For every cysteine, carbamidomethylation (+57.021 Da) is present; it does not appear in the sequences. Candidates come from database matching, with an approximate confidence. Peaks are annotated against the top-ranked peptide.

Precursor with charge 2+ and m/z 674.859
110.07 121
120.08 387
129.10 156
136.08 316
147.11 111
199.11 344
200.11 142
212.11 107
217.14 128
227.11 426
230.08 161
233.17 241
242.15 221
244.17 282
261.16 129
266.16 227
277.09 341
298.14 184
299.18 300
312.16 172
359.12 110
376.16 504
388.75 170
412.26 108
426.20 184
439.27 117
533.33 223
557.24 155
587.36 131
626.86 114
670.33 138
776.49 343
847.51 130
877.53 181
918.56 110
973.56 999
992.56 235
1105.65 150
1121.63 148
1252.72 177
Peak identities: Imm-F at 120.08; b2 at 277.09; b3 at 376.16; y8 at 973.56
Best hit: M[Oxidation]EVPFALQLER - 0.60

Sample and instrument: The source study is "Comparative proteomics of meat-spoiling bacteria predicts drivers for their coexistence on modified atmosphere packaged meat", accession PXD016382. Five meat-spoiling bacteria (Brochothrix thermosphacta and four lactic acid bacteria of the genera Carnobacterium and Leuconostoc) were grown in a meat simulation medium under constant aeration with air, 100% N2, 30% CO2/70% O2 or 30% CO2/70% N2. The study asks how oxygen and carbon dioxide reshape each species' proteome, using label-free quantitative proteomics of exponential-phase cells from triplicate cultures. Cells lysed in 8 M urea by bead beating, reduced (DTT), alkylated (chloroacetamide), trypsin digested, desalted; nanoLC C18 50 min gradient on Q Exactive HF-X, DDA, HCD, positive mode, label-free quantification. Sample details: material: bacterial cells; medium: meat simulation medium; time: exponential growth phase. The peptides result from digestion with trypsin. Which instrument and fragmentation? Q Exactive HF-X and HCD.